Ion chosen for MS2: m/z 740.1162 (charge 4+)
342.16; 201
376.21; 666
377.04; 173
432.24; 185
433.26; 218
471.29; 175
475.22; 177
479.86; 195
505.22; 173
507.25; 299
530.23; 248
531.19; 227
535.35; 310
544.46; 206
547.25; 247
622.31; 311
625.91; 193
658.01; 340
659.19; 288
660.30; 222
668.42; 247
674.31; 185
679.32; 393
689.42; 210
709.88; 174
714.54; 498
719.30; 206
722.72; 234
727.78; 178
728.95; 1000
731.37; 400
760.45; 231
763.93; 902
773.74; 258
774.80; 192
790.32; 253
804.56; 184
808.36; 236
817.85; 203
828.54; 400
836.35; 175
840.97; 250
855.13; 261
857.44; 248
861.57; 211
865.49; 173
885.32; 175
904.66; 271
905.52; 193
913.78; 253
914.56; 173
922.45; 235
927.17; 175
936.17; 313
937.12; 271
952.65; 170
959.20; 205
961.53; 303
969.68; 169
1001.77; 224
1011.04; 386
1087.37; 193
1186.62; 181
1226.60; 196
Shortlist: {"(+229.16)-SVDPTQTEYQGMIEIVEEGDMK(+229.16)": "99%"}
PTMs: a TMT 6/10/11-plex tag on the N-terminus and a TMT 6/10/11-plex tag on K22; Molecular formula: C121[13C]8H207N27[15N]2O45S2; Monoisotopic mass: 2956.4451 Da; Matched intensity: 21%; Backbone bonds with an ion: 9 of 21; From protein: Cold shock domain-containing protein E1 (CSDE1, O75534); Residues: 607-628; Observed mass: 2956.436 Da; Residues whose order the peaks leave open: S1-Q6, T7-E8, Y9-I15
Annotation:
376.21	y1
377.04	y1+i
507.25	y2
622.31	y3
679.32	y4
790.32	y12^2 or y5-H2O
808.36	y5
857.44	b6
936.17	y14^2
961.53	b15^2
1011.04	b16^2

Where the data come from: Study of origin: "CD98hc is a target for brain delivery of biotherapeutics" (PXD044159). Source organism: Homo sapiens. enzyme=trypsin. How were the spectra acquired? On Orbitrap Fusion, using CID. Low-resolution MS/MS; allow 0.5 m/z on fragment masses.